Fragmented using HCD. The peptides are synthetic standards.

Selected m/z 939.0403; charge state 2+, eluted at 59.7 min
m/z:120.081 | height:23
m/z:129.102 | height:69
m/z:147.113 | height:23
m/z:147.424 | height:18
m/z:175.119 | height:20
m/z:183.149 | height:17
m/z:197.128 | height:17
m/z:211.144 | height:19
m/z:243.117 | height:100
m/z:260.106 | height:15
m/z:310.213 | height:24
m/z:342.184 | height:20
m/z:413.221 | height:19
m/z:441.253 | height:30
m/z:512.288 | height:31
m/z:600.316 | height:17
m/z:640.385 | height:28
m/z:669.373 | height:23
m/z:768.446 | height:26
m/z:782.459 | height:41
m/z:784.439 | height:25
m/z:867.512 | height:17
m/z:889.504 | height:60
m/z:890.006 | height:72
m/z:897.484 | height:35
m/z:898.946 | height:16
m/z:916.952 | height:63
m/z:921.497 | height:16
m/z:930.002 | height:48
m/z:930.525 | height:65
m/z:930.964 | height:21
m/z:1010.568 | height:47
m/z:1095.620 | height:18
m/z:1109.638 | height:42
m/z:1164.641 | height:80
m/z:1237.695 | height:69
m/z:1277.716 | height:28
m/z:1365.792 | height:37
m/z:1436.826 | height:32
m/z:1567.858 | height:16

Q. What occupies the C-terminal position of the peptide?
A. R, that is, arginine.

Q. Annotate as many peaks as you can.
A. 890.006 [y15^2 iso1], 1237.695 [y10], 930.525 [precursor-NH3^2], 889.504 [y15^2], 1010.568 [y8], 1109.638 [y9], 782.459 [y6], 1365.792 [y11], 897.484 [y7], 1436.826 [y12], 512.288 [b5], 441.253 [b4], 640.385 [b6], 768.446 [b7], 784.439 [y13^2], 310.213 [b3], 120.081 [imm(F)], 669.373 [y5], 175.119 [y1], 342.184 [internal PIM], 413.221 [internal PIMA], 211.144 [internal PI], 1095.620 [b10], 197.128 [b2], 867.512 [b8], 183.149 [internal PI-CO], 1567.858 [y13]

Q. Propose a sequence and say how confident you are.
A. VPIMAKQVLDLYALFR (very high)

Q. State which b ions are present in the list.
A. b2, b3, b4, b5, b6, b7, b8 and b10.

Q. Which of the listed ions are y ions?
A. y1, y5, y6, y7, y8, y9, y10, y11, y12, y13 and y15.

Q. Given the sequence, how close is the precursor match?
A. Theoretical m/z = 939.0395, thus error = +0.8 ppm.